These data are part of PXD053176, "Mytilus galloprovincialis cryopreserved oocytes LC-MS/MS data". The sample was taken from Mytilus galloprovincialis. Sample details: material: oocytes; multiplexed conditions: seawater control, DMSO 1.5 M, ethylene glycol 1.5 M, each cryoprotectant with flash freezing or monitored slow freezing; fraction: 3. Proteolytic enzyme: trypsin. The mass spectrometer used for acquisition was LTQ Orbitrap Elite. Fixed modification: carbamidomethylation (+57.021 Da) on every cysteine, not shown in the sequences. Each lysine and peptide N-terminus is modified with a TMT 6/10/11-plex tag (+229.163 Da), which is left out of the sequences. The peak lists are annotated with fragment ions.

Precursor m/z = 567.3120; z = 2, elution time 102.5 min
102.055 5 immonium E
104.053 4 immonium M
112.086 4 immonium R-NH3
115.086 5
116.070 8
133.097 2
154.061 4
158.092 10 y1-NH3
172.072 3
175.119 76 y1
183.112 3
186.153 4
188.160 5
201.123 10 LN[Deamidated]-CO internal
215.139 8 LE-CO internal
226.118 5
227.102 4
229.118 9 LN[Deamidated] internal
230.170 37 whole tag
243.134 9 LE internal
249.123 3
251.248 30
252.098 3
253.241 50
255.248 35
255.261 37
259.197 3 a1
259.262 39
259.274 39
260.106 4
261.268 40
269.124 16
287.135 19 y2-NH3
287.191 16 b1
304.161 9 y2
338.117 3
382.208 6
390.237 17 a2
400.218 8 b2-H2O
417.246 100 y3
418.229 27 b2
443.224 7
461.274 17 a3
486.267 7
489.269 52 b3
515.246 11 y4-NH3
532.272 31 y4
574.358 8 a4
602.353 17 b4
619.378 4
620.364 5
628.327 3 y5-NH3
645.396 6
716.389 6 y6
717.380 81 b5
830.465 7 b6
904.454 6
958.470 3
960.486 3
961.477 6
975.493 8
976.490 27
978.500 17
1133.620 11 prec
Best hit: GMALN[Deamidated]LER
Assignment confidence: 0.99
Molecular formula: C45[13C]4H85N12[15N]O15S
Calculated mass: 1132.6113 Da
Precursor mass error: -1.7 ppm
Share of listed intensity explained: 58%
Bonds covered: 7 of 7
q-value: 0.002
Measured neutral mass: 1132.609 Da